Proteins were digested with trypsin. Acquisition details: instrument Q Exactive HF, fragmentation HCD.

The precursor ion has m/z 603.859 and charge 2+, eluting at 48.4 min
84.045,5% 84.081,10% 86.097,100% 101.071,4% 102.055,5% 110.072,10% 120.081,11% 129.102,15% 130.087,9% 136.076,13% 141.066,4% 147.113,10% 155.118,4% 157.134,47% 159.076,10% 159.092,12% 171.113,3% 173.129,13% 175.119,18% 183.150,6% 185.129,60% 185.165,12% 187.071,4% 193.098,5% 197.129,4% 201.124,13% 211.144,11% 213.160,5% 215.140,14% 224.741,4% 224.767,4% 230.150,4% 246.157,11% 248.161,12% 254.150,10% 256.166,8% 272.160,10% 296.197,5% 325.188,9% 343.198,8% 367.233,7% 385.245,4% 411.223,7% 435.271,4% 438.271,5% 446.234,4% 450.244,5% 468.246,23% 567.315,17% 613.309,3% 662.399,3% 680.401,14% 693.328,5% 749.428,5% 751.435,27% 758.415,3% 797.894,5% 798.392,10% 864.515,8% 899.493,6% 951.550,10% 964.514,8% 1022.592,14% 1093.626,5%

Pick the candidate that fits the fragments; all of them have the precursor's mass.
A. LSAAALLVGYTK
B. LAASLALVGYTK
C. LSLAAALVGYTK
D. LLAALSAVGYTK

Result: B, LAASLALVGYTK.

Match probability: 99%
Matched peaks: 84.081 is immonium K-NH3; 86.097 is immonium L/I; 129.102 is y1-H2O; 130.087 is y1-NH3; 136.076 is immonium Y; 141.066 is internal-AS-H2O; 147.113 is y1; 157.134 is a2; 159.076 is internal-AS; 173.129 is internal-SL-CO; 185.129 is b2; 185.165 is internal-LV-CO; 201.124 is internal-SL; 213.160 is internal-LV; 230.150 is y2-H2O; 248.161 is y2; 254.150 is internal-ASL-H2O; 256.166 is b3; 272.160 is internal-ASL; 325.188 is b4-H2O; 343.198 is b4; 385.245 is internal-SLAL; 411.223 is y3; 438.271 is b5-H2O; 468.246 is y4; 567.315 is y5; 680.401 is y6; 751.435 is y7; 864.515 is y8; 951.550 is y9; 1022.592 is y10; 1093.626 is y11